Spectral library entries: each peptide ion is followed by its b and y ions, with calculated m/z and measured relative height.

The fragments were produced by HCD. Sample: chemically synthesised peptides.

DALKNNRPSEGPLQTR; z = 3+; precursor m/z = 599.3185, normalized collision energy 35
175.119 : 7.00 [y1]
187.071 : 18.01 [b2]
276.167 : 2.00 [y2]
300.155 : 3.00 [b3]
307.685 : 3.00 [y5²⁺]
404.225 : 3.00 [y3]
406.722 : 4.00 [b7²⁺]
517.309 : 3.00 [y4]
570.810 : 4.00 [y10²⁺]
591.797 : 9.00 [b11²⁺]
614.362 : 3.00 [y5]
627.831 : 14.00 [y11²⁺]
671.383 : 12.00 [y6]
684.853 : 100.00 [y12²⁺]
748.900 : 77.00 [y13²⁺]
805.442 : 29.00 [y14²⁺]
887.458 : 4.00 [y8]
984.511 : 13.00 [y9]

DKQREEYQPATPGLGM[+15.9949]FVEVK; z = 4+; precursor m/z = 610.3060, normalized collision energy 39
147.113 : 100.00 [y1]
244.129 : 11.00 [b2]
246.181 : 87.99 [y2]
372.188 : 7.00 [b3]
375.224 : 38.99 [y3]
393.691 : 11.00 [b6²⁺]
474.292 : 37.99 [y4]
475.222 : 35.01 [b7²⁺]
528.289 : 9.00 [b4]
539.252 : 100.00 [b8²⁺]
546.792 : 30.00 [y10²⁺]
587.778 : 25.00 [b9²⁺]
597.315 : 5.00 [y11²⁺]
621.361 : 56.98 [y5]
623.297 : 23.00 [b10²⁺]
673.820 : 29.00 [b11²⁺]
768.396 : 18.01 [y6]
786.374 : 30.00 [b6]
825.417 : 41.99 [y7]
938.502 : 7.00 [y8]
949.437 : 24.00 [b7]
995.523 : 16.00 [y9]
1077.496 : 72.02 [b8]
1092.576 : 9.00 [y10]
1245.586 : 9.00 [b10]

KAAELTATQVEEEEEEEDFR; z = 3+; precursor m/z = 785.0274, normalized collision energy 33
175.119 : 38.99 [y1]
200.139 : 8.00 [b2]
271.176 : 4.00 [b3]
307.679 : 3.00 [b6²⁺]
322.187 : 100.00 [y2]
343.198 : 2.00 [b7²⁺]
393.721 : 10.00 [b8²⁺]
400.219 : 10.00 [b4]
437.214 : 21.00 [y3]
457.751 : 6.00 [b9²⁺]
507.285 : 8.00 [b10²⁺]
513.303 : 14.00 [b5]
566.257 : 23.00 [y4]
614.351 : 14.00 [b6]
685.388 : 26.00 [b7]
695.299 : 32.01 [y5]
765.370 : 3.00 [b14²⁺]
786.436 : 14.00 [b8]
824.342 : 33.01 [y6]
914.494 : 37.99 [b9]
953.385 : 28.00 [y7]
1013.563 : 11.00 [b10]
1082.427 : 22.00 [y8]
1142.605 : 5.00 [b11]
1211.470 : 18.99 [y9]
1340.512 : 10.00 [y10]

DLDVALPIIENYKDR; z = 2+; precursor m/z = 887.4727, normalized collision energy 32
175.119 : 10.00 [y1]
229.118 : 11.00 [b2]
344.145 : 36.01 [b3]
443.214 : 18.99 [b4]
469.241 : 4.00 [y7²⁺]
514.251 : 35.01 [b5]
574.309 : 12.00 [y9²⁺]
627.335 : 7.00 [b6]
630.851 : 5.00 [y10²⁺]
695.347 : 5.00 [y5]
724.388 : 3.00 [b7]
824.390 : 7.00 [y6]
937.474 : 8.00 [y7]
1050.558 : 3.00 [y8]
1147.611 : 100.00 [y9]
1260.695 : 14.00 [y10]
1331.732 : 14.00 [y11]
1545.827 : 3.00 [y13]

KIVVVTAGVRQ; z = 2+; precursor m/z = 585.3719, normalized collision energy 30
147.076 : 49.00 [y1]
242.186 : 17.00 [b2]
303.178 : 2.00 [y2]
341.255 : 18.01 [b3]
402.246 : 3.00 [y3]
440.323 : 15.00 [b4]
459.267 : 13.00 [y4]
530.305 : 13.00 [y5]
539.392 : 16.00 [b5]
631.352 : 54.98 [y6]
640.439 : 3.00 [b6]
711.476 : 2.00 [b7]
730.421 : 56.98 [y7]
768.498 : 2.00 [b8]
829.489 : 56.98 [y8]
928.557 : 100.00 [y9]
1041.641 : 25.00 [y10]

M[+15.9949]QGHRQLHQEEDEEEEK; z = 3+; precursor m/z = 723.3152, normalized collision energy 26
147.113 : 28.56 [y1]
276.155 : 28.56 [y2]
502.746 : 28.56 [b8²⁺]
651.260 : 14.28 [y10²⁺]
753.331 : 42.85 [b12²⁺]
817.852 : 28.56 [b13²⁺]
867.425 : 14.28 [b7]
882.374 : 14.28 [b14²⁺]
946.895 : 100.00 [b15²⁺]
1011.416 : 28.56 [b16²⁺]

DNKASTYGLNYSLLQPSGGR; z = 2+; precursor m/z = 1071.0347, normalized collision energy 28
175.119 : 4.00 [y1]
230.077 : 2.00 [b2]
358.172 : 8.00 [b3]
429.209 : 23.00 [b4]
473.247 : 100.00 [y5]
516.241 : 11.00 [b5]
601.305 : 25.00 [y6]
617.289 : 4.00 [b6]
714.389 : 14.00 [y7]
780.352 : 8.00 [b7]
827.473 : 9.00 [y8]
837.374 : 14.00 [b8]
914.505 : 18.01 [y9]
950.458 : 8.00 [b9]
956.500 : 8.00 [y18²⁺]
1013.521 : 18.99 [y19²⁺]
1064.501 : 4.00 [b10]
1077.569 : 15.00 [y10]
1191.612 : 21.00 [y11]
1304.696 : 4.00 [y12]
1361.717 : 32.01 [y13]
1524.781 : 12.00 [y14]
1625.828 : 3.00 [y15]
1712.860 : 7.00 [y16]

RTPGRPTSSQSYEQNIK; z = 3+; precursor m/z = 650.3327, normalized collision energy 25
147.113 : 27.00 [y1]
260.197 : 10.00 [y2]
284.669 : 7.00 [b5²⁺]
374.240 : 7.00 [y3]
502.298 : 13.00 [y4]
534.781 : 6.00 [b10²⁺]
548.767 : 10.00 [y9²⁺]
578.297 : 6.00 [b11²⁺]
659.829 : 23.00 [b12²⁺]
691.333 : 4.00 [y12²⁺]
724.350 : 52.00 [b13²⁺]
788.379 : 35.01 [b14²⁺]
794.404 : 3.00 [y6]
845.401 : 100.00 [b15²⁺]
896.945 : 17.00 [y16²⁺]
901.943 : 58.01 [b16²⁺]
1096.527 : 3.00 [y9]
1381.659 : 2.00 [y12]